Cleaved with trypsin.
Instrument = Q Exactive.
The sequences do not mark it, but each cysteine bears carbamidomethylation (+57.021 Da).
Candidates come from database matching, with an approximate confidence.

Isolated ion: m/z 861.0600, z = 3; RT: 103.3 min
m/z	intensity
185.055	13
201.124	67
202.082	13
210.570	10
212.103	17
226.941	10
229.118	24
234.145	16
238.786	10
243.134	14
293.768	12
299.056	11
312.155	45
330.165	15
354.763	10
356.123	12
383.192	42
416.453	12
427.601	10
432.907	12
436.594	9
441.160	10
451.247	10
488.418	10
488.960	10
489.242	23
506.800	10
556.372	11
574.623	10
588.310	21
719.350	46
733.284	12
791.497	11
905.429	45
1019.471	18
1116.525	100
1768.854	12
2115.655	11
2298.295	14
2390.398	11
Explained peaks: y9+ at 1116.525, a2+ at 201.124, y6+ at 719.350, y7+ at 905.429, b3-H2O+ at 312.155, b4-H2O+ at 383.192, b2+ at 229.118, y4+ at 489.242, y5+ at 588.310, y8+ at 1019.471, int NP at 212.103, b3+ at 330.165, int IE at 243.134
Likeliest peptide: DLTAVCMIEGFNNPNWMVQADR (confidence 0.90)
Modified residues: only the fixed ones
Molecular formula: C110H169N31O35S3
Mass error: +0.9 ppm
Explained intensity: 61%
Backbone bonds with an ion: 8 of 21
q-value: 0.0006
Precursor neutral mass: 2580.158 Da